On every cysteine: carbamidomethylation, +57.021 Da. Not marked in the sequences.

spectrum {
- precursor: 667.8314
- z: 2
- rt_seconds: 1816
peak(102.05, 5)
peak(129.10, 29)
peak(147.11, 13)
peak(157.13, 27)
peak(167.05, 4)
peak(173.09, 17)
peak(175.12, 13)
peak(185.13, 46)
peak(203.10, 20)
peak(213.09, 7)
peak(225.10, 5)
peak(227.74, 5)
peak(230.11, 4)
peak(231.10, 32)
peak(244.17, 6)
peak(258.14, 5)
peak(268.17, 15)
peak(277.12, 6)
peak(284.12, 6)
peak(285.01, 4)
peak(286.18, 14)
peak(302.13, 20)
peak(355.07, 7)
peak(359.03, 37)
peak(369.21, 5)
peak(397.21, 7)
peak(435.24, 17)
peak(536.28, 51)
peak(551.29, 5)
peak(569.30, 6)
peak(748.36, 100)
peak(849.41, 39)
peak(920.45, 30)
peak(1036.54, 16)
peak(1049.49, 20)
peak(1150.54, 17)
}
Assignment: LATEATPDTPYR
Probability correct: 99%
Not ruled out: none close
Chemical formula: C58H91N15O21
Calculated monoisotopic mass: 1333.6514 Da
Error: -2.4 ppm
Bonds covered: 8 of 11
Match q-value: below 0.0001
Measured neutral mass: 1333.648 Da
Assigned peaks: 102.05: E immonium; 157.13: a2; 173.09: internal AT; 175.12: y1; 185.13: b2; 203.10: internal TE-28; 213.09: internal PD; 231.10: internal TE; 268.17: b3-18; 284.12: internal ATE-18; 286.18: b3; 302.13: internal ATE; 397.21: b4-18; 435.24: y3; 536.28: y4; 569.30: b6-18; 748.36: y6; 849.41: y7; 920.45: y8; 1049.49: y9; 1150.54: y10

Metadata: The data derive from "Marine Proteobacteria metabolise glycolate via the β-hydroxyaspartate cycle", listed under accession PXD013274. The sample comes from Paracoccus denitrificans PD1222. Mid-exponential cells in minimal medium with succinate or glycolate; SDS lysis with heat and sonication, TCEP reduction, iodoacetamide alkylation, SP3 cleanup, trypsin digestion, C18 desalting; LC-MS/MS on Q Exactive. Sample details: strain: PD1222; material: cells; time: mid-exponential phase; extract: SDS lysate, tryptic peptides (SP3). Peptides were generated by digestion with trypsin. Spectrometer: Q Exactive.